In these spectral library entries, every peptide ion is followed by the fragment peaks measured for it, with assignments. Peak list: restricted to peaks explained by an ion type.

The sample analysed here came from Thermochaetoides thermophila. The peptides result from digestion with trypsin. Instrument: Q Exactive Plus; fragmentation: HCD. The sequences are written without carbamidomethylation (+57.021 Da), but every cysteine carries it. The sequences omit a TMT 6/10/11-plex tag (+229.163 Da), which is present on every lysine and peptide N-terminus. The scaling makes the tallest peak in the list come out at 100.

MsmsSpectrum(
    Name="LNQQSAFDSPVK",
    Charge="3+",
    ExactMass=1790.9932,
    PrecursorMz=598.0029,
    mz=[376.274, 572.396, 230.170, 120.080, 871.481, 659.428, 343.253, 800.445, 475.342, 286.701, 774.453, 585.355, 713.412, 782.431, 1133.575, 921.521, 457.294, 843.489],
    int=[100, 86, 74, 54, 47, 38, 37, 32, 30, 29, 29, 25, 23, 18, 18, 15, 14, 13],
    ion=["y1+", "y3+", "tag ion", "immonium F", "b6+", "y4+", "b1+", "b5+", "y2+", "y3++", "y5+", "b3+", "b4+", "b5-H2O+", "b8+", "y6+", "b2+", "a6+"]
)
Probability: 99%

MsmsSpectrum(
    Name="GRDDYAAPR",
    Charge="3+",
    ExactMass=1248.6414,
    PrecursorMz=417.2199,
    mz=[337.176, 577.308, 414.245, 656.319, 255.144, 136.075, 454.226, 175.118, 489.744, 279.662, 343.208, 230.169, 272.171, 541.291, 692.335, 819.382, 807.362, 158.092, 112.087, 326.181, 222.149, 426.264, 907.445],
    int=[100, 62, 47, 43, 43, 36, 30, 28, 26, 24, 24, 23, 19, 14, 10, 8, 8, 8, 8, 7, 7, 5, 5],
    ion=["b4++", "y5+", "y4+", "b4-NH3+", "y2-NH3+", "immonium Y", "b6++", "y1+", "b7++", "b3++", "y3+", "tag ion", "y2+", "b3-NH3+", "y6+", "b5-NH3+", "y7+", "y1-NH3+", "immonium R-NH3", "y3-NH3+", "b2++", "b2-NH3+", "b6+"]
)
Probability: 99%

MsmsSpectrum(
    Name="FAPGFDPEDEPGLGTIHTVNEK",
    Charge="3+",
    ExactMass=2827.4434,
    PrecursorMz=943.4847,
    mz=[864.443, 819.476, 956.534, 747.927, 448.274, 1334.606, 718.428, 619.360, 983.007, 1205.565, 230.170, 377.237, 1227.697, 342.128, 376.275, 749.417, 478.770, 1494.842, 110.071, 803.442, 1069.616, 738.922, 937.483, 469.764, 417.176, 471.170, 1191.093, 505.317, 602.348, 614.347, 974.000, 420.280, 1090.538, 938.529, 1005.491, 155.081, 349.243, 812.448, 1170.666, 426.234, 268.165, 721.424, 1488.687, 1397.790, 239.113, 1306.610, 1047.013, 457.155, 227.102, 801.465],
    int=[100, 51, 49, 42, 41, 34, 31, 26, 26, 24, 22, 20, 17, 16, 15, 14, 14, 12, 12, 12, 11, 11, 10, 10, 9, 8, 8, 7, 7, 7, 7, 7, 7, 6, 6, 6, 5, 5, 5, 5, 4, 4, 4, 4, 4, 4, 4, 3, 3, 3],
    ion=["b6+", "y5+", "y6+", "y12++", "b2+", "b10+", "y4+", "y3+", "y16++", "b9+", "tag ion", "b1+", "y9+", "int. DPE", "y1+", "b5+", "y6++", "y12+", "immonium H", "y13-H2O++", "y7+", "y12-H2O++", "p-H2O+++", "y6-H2O++", "int. PGFD", "int. PEDE", "y20++", "y2+", "b4+", "y9++", "y16-H2O++", "a2+", "b8+", "y6-H2O+", "b17++", "int. PG", "a1+", "y13++", "y8+", "int. PGLGT", "int. PGL", "a5+", "b12+", "y11+", "int. HT", "a10+", "b18-H2O++", "int. DPED", "int. PE", "y5-H2O+"]
)
Probability: 99%